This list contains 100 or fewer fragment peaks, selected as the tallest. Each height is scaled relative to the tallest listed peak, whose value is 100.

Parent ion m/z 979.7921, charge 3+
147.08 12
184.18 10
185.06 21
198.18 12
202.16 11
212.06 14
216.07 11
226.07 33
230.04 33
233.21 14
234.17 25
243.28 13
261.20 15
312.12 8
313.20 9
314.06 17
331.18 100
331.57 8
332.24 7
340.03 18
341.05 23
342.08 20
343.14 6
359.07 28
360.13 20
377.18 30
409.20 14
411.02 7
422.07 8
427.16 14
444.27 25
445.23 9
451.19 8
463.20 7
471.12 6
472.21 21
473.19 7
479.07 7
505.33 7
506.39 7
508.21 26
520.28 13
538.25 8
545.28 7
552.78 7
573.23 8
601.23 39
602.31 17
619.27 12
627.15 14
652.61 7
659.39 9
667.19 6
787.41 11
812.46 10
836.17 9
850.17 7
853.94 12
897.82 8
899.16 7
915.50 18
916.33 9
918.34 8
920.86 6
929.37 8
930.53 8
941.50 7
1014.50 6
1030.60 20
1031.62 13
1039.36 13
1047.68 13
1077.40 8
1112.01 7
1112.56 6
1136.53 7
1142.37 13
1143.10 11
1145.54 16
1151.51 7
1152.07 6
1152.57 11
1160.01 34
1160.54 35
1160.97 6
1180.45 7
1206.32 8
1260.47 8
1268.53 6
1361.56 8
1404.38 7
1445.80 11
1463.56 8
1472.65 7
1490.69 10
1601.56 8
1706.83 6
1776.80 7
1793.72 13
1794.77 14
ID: QTFLEPQNSVSSEETDDN[Deamidated]KQNTLPSK
Certainty: 95%
Alternative assignments: -
Modifications: deamidation on N18
Calculated mass: 2936.3523 Da
Bonds covered: 19 of 25
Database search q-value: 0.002
Measured neutral mass: 2936.354 Da
Stretches of unproven order: Q1-T2, L4-E5, P6-Q7, N8-V10, S12-E13
What each peak is:
mz,ion
147.08,y1
202.16,a2
212.06,b2-H2O
216.07,y2-H2O
230.04,b2
234.17,y2
313.20,y3-H2O
314.06,y3-NH3
331.18,y3
377.18,b3
427.16,y4-NH3
444.27,y4
445.23,y4 isotope
472.21,b4-H2O
545.28,y5
601.23,b5-H2O
619.27,b5
659.39,y6
787.41,y7
853.94,y15++
915.50,y8
916.33,y8 isotope
941.50,b8-NH3
1030.60,y9
1031.62,y9 isotope
1047.68,y19++
1145.54,y10
1160.01,y21++
1260.47,y11
1361.56,y12
1472.65,y13-H2O
1490.69,y13
1706.83,y15
1776.80,y16-NH3
1793.72,y16
1794.77,y16 isotope

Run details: Cleavage enzyme: trypsin. Peptides were fragmented with HCD. Fragment masses are of low resolution, good to about 0.5 m/z.